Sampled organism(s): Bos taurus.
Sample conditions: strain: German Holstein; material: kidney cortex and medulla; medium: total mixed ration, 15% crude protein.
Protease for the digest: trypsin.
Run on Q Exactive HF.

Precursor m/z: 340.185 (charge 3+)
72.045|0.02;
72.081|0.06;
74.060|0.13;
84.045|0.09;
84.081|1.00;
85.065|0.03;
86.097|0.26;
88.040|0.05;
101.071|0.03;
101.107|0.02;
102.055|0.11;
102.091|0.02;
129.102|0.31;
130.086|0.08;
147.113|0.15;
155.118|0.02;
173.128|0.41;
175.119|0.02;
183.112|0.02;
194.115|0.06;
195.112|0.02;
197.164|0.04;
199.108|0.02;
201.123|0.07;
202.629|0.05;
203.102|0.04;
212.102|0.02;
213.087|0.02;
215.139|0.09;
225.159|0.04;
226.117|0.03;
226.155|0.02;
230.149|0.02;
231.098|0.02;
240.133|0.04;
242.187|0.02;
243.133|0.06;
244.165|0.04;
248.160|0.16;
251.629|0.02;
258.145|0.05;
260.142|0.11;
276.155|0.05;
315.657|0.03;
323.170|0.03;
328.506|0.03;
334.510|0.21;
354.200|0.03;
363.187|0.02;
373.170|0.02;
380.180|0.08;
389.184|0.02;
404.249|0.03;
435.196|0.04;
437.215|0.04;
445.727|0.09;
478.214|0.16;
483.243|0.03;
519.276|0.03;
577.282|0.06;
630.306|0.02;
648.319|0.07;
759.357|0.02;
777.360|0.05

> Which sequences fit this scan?
KLEEDKEK (high)

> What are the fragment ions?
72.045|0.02 unassigned;
72.081|0.06 unassigned;
74.060|0.13 y1²⁺;
84.045|0.09 imm E-H2O;
84.081|1.00 imm K-NH3;
85.065|0.03 unassigned;
86.097|0.26 imm L/I;
88.040|0.05 imm D;
101.071|0.03 unassigned;
101.107|0.02 a1;
102.055|0.11 imm E;
102.091|0.02 unassigned;
129.102|0.31 y1-H2O;
130.086|0.08 y1-NH3;
147.113|0.15 y1;
155.118|0.02 unassigned;
173.128|0.41 unassigned;
175.119|0.02 unassigned;
183.112|0.02 unassigned;
194.115|0.06 y3-NH3²⁺;
195.112|0.02 unassigned;
197.164|0.04 unassigned;
199.108|0.02 unassigned;
201.123|0.07 unassigned;
202.629|0.05 y3²⁺;
203.102|0.04 unassigned;
212.102|0.02 unassigned;
213.087|0.02 unassigned;
215.139|0.09 unassigned;
225.159|0.04 b2-NH3;
226.117|0.03 unassigned;
226.155|0.02 unassigned;
230.149|0.02 unassigned;
231.098|0.02 unassigned;
240.133|0.04 unassigned;
242.187|0.02 b2;
243.133|0.06 unassigned;
244.165|0.04 unassigned;
248.160|0.16 unassigned;
251.629|0.02 y4-NH3²⁺;
258.145|0.05 y2-H2O;
260.142|0.11 y4²⁺;
276.155|0.05 y2;
315.657|0.03 y5-H2O²⁺;
323.170|0.03 unassigned;
328.506|0.03 unassigned;
334.510|0.21 prec-NH3³⁺;
354.200|0.03 b3-NH3;
363.187|0.02 unassigned;
373.170|0.02 int(EDK);
380.180|0.08 y6-H2O²⁺;
389.184|0.02 y6²⁺;
404.249|0.03 y3;
435.196|0.04 unassigned;
437.215|0.04 y7-NH3²⁺;
445.727|0.09 y7²⁺;
478.214|0.16 unassigned;
483.243|0.03 b4-NH3;
519.276|0.03 y4;
577.282|0.06 unassigned;
630.306|0.02 y5-H2O;
648.319|0.07 y5;
759.357|0.02 y6-H2O;
777.360|0.05 y6

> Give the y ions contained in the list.
y1, y2, y3, y4, y5, y6 and y7.

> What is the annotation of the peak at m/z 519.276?
Peak m/z 519.276 -> y4: the last 4 residues (DKEK), charge 1+.